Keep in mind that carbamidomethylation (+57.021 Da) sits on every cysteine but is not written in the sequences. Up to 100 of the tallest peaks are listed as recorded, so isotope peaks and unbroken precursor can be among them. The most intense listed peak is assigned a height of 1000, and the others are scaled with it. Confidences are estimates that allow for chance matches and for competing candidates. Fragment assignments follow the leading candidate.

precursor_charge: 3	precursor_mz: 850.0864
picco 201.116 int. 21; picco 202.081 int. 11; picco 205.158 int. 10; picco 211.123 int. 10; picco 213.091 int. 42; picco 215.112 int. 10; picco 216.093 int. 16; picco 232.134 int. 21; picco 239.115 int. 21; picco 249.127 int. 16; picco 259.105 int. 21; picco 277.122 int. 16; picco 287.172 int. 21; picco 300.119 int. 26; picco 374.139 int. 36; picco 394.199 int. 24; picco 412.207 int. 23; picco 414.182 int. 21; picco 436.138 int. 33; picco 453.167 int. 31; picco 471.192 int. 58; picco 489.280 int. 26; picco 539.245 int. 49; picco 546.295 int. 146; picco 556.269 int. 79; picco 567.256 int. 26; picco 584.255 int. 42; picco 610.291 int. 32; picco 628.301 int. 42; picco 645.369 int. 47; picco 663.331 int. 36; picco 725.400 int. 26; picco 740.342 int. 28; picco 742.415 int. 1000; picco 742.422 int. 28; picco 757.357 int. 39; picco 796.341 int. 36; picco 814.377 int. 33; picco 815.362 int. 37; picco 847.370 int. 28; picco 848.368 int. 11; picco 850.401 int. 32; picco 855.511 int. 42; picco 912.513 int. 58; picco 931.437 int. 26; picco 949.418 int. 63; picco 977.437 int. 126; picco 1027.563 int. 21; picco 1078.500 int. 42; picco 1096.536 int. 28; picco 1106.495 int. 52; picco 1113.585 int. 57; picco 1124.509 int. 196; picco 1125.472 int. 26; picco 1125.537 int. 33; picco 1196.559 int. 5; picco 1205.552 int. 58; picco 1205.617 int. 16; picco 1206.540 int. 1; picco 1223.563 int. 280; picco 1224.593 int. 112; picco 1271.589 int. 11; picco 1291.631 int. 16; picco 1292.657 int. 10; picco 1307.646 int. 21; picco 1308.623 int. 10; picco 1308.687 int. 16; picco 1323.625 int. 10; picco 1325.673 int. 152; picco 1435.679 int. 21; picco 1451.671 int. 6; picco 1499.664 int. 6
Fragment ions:
m/z 202.081: int SN
m/z 215.112: y2-NH3
m/z 239.115: int TH
m/z 249.127: a2
m/z 259.105: b2-H2O
m/z 277.122: b2
m/z 300.119: int PDS
m/z 489.280: y5
m/z 546.295: y6
m/z 610.291: b5-H2O
m/z 628.301: b5
m/z 645.369: y7
m/z 725.400: y8-NH3
m/z 742.422: y8
m/z 757.357: b6
m/z 814.377: b7
m/z 847.370: b15++
m/z 855.511: y9
m/z 912.513: y10
m/z 977.437: b8
m/z 1106.495: b9-H2O
m/z 1113.585: y12
m/z 1124.509: b9
m/z 1205.552: b10-H2O
m/z 1223.563: b10
m/z 1307.646: y14-H2O
m/z 1325.673: y14
m/z 1435.679: b12
What it could be:
1. EFLTHEGYFVPDSNGLPVGSAVGR | 99%
Chemical formula: C115H170N30O36 | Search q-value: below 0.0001

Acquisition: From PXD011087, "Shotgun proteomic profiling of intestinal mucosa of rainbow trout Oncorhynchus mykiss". Origin (species): Oncorhynchus mykiss. Sample details: material: posterior intestinal mucosa; treatment: Yersinia ruckeri biotype 2 (A7959-11) bath exposure; time: 3 days post exposure; extract: FASP tryptic digest. The enzyme used for digestion was trypsin. Spectra from TripleTOF 5600.